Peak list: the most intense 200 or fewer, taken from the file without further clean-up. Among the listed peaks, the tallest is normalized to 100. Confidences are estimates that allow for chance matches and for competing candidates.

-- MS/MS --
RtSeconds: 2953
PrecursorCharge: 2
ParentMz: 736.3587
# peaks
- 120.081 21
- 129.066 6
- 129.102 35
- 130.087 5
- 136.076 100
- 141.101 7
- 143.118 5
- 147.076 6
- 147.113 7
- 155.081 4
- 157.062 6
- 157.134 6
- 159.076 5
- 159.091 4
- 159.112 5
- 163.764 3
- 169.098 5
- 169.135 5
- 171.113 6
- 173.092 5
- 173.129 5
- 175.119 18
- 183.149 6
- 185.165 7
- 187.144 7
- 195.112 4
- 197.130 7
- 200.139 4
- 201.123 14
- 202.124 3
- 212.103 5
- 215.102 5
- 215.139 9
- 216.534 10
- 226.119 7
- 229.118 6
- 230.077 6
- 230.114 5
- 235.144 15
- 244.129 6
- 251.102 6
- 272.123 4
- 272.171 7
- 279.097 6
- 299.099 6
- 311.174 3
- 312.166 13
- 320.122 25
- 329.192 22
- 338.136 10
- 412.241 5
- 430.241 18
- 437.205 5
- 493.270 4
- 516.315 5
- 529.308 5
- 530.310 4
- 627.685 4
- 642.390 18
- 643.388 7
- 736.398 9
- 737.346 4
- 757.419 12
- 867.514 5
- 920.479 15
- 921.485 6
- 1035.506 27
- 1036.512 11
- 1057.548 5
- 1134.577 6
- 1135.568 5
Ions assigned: 175.12 y(1) +R, 329.19 y(3) +PG, 430.24 y(4) +T, 529.31 y(5) +V, 642.39 y(6) +L, 757.42 y(7) +D, 920.48 y(8) +Y, 1035.51 y(9) +D, 1134.58 y(10) +V, 338.14 b(3) +SSY, 437.21 b(4) +V, 312.17 y(3)-NH3, 157.06 b(2)-H2O, 320.12 b(3)-H2O, 147.08 a(2), 155.08 internal PG, 173.13 internal VT-CO, 201.12 internal VT, 215.10 internal VD, 229.12 internal DL, 251.10 internal SY, 279.10 internal DY, 136.08 Imm-Y, 643.39 y(6) isotope, 921.49 y(8) isotope, 1036.51 y(9) isotope
Proposed peptides: {"SSYVDYDLVTPGR": "very strong"}
Mods: none
Molecular formula: C65H98N16O23
Precursor mass error: +2.6 ppm
Explained intensity: 56%
Backbone bonds with an ion: 9 of 12
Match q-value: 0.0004
Stretches of unproven order: S1-Y3, P11-G12

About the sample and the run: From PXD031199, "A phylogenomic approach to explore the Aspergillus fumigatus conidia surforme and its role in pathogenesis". Recorded for this sample: material: conidial surface peptides (trypsin shaving); medium: potato dextrose agar. The proteins had been digested by trypsin. Measured on Q Exactive HF.